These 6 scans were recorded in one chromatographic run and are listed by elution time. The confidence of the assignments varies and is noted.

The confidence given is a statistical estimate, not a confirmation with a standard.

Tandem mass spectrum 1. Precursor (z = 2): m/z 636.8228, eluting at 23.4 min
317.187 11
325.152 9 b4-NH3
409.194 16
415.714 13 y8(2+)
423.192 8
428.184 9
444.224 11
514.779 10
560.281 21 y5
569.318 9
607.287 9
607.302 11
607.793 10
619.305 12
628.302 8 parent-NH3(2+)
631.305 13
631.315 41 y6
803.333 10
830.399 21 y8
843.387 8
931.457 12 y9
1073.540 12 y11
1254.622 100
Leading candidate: QAAATAQAQDAAR, 0.90
Backbone bonds with an ion: 5 of 12
Observed mass: 1271.631 Da

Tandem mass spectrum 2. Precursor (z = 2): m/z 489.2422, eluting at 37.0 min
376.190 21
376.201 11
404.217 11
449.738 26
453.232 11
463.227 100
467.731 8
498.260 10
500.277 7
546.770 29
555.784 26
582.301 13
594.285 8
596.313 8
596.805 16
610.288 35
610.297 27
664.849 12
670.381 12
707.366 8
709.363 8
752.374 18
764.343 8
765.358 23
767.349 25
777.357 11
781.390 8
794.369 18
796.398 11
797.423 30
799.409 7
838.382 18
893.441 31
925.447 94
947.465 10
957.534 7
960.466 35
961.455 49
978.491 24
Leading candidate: no confident match
Observed mass: 976.470 Da

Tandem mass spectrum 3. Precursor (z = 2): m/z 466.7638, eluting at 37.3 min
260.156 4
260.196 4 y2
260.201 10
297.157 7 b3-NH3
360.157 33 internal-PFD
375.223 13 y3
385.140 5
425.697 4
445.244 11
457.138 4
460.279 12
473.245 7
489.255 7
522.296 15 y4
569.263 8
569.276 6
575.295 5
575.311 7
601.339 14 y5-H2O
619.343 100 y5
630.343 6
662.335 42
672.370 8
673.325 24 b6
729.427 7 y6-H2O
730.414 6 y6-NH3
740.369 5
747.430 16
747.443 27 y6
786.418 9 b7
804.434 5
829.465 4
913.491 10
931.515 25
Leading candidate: NAKPFDLK, 0.98
Backbone bonds with an ion: 6 of 7
Observed mass: 931.513 Da

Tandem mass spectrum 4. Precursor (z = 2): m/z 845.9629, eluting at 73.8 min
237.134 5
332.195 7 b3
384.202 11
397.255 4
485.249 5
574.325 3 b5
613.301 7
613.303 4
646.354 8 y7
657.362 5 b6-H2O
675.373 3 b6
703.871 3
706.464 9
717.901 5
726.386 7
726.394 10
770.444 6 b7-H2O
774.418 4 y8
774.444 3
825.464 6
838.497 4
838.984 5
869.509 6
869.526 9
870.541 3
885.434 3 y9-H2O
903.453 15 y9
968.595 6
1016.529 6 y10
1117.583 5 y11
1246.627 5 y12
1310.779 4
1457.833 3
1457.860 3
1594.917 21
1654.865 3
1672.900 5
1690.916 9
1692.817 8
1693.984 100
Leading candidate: AFILETIEQNGGTVAK, 0.90
Backbone bonds with an ion: 7 of 15
Observed mass: 1689.911 Da

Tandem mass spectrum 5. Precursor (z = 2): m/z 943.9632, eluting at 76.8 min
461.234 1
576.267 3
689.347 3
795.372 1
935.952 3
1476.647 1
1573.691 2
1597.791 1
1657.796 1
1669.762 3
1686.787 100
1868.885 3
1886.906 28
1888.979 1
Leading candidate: unassigned
Observed mass: 1885.912 Da

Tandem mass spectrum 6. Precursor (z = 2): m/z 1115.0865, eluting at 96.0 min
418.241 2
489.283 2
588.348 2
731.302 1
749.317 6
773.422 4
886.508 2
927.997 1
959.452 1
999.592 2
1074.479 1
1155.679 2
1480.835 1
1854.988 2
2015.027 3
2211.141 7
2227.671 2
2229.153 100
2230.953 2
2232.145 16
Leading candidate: no confident match
Observed mass: 2228.158 Da

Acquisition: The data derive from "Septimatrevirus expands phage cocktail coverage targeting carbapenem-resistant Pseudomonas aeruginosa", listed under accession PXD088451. Septimatrevirus and Pbunavirus phages were isolated and characterized for host range against carbapenem-resistant Pseudomonas aeruginosa, cytotoxicity and cocktail stability. Proteomics was used to characterize a purified phage preparation (virion proteins); a single run is deposited. Enzyme: trypsin. Acquisition was done on timsTOF HT.